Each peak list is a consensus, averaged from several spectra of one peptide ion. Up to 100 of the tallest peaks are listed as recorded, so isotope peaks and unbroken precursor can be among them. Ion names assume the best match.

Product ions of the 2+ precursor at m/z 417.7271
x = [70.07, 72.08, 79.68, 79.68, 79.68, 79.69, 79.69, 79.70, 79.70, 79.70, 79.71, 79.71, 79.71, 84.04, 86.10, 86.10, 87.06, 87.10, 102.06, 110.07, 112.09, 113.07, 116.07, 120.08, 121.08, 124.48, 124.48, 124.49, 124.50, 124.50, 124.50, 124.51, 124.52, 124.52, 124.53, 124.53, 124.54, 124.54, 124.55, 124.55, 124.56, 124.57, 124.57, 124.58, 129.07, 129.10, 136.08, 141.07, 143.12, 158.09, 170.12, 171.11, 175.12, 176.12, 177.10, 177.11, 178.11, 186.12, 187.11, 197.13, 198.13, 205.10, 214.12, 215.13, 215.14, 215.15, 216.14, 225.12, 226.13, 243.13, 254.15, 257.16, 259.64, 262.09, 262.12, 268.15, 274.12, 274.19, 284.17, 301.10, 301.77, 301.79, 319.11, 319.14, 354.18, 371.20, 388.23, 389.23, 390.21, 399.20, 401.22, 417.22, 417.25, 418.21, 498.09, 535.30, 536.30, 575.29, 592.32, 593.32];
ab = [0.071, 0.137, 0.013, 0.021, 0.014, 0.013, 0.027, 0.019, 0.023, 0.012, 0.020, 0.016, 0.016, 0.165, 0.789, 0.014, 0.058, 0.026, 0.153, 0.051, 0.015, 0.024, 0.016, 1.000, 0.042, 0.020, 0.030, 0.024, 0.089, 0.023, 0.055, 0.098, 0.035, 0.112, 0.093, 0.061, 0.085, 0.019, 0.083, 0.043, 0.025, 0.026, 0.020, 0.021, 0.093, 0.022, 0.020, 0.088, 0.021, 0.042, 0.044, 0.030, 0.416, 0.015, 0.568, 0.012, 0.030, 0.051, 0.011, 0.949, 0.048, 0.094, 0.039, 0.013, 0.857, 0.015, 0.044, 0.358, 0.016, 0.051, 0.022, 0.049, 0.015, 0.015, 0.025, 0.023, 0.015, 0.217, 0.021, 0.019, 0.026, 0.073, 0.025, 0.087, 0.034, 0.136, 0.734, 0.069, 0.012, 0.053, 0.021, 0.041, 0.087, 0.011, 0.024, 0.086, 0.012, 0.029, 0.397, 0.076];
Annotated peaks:
  72.08 imm. V
  84.04 imm. E-H2O
  86.10 imm. L/I
  87.06 imm. N
  87.10 imm. L/I M+1
  102.06 a1
  112.09 imm. R-NH3
  120.08 imm. F
  121.08 imm. F M+1
  143.12 internal LG-CO
  158.09 y1-NH3
  171.11 internal LG
  175.12 y1
  176.12 y1 M+1
  177.10 internal GF-CO
  178.11 internal GF-CO M+1
  186.12 internal NV-CO
  205.10 internal GF
  214.12 internal NV
  215.14 a2
  216.14 a2 M+1
  225.12 b2-H2O
  226.13 b2-H2O M+1
  243.13 b2
  257.16 y2-NH3
  259.64 y4-NH3(2+)
  262.12 internal FN
  268.15 y4(2+)
  274.19 y2
  319.14 internal GFN
  371.20 y3-NH3
  388.23 y3
  389.23 y3 M+1
  418.21 internal GFNV
  535.30 y4
  536.30 y4 M+1
  575.29 y5-NH3
  592.32 y5
  593.32 y5 M+1
Peptide candidates: {"ELGFNVR": 0.99}
Modifications: none
Molecular formula: C37H59N11O11
Explained intensity: 69%
Cleavages seen: 5 of 6
From protein: Arylamine N-acetyltransferase (nhoA, P77567)
Residues: 82-88
Residues whose order the peaks leave open: E1-L2

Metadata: Sample from Escherichia coli. MS/MS fragmentation: HCD.